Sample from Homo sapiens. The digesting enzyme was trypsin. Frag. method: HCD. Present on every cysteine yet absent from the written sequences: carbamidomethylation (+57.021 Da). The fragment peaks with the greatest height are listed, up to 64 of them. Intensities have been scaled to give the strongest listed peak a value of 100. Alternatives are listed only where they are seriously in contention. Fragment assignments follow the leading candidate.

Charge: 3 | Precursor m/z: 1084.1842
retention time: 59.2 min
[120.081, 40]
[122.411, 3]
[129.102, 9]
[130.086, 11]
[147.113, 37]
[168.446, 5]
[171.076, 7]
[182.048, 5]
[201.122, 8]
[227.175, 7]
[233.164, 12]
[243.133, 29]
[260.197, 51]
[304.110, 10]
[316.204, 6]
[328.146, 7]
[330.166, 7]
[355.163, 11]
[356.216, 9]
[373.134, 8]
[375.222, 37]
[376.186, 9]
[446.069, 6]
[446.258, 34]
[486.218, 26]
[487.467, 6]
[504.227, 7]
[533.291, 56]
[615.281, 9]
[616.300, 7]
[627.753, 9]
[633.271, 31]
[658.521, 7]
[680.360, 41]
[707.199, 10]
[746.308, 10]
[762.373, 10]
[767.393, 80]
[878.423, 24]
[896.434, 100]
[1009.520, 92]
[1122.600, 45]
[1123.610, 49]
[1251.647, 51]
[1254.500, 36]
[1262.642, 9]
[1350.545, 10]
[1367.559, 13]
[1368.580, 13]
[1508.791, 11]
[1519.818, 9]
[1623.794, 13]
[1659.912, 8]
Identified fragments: y8 = 896.434, y9 = 1009.520, y7 = 767.393, y5 = 533.291, y11 = 1251.647, y2 = 260.197, y10 iso1 = 1123.610, y10 = 1122.600, y6 = 680.360, imm. F = 120.081, y1 = 147.113, y3 = 375.222, b12 = 1254.500, y4 = 446.258, b6 = 633.271, int(LE) = 243.133, b5-H2O = 486.218, y8-H2O = 878.423, b13 = 1367.559, y15 = 1623.794, y1-NH3 = 130.086, y14 = 1508.791, b13-NH3 = 1350.545, b7-H2O = 746.308, b3 = 304.110, int(LEL) = 356.216, int(FLD) = 376.186, y1-H2O = 129.102, b4-H2O = 373.134, int(SL) = 201.122, b5 = 504.227, int(SLE) = 330.166, int(LL) = 227.175
Peptide call: SDTSLEMTM(ox)GNALFLDGSLELLESFSADIK - medium, 65%; or SDTSLEM(ox)TMGNALFLDGSLELLESFSADIK - very low, 30%
Source protein: Corticosteroid-binding globulin (SERPINA6, P08185)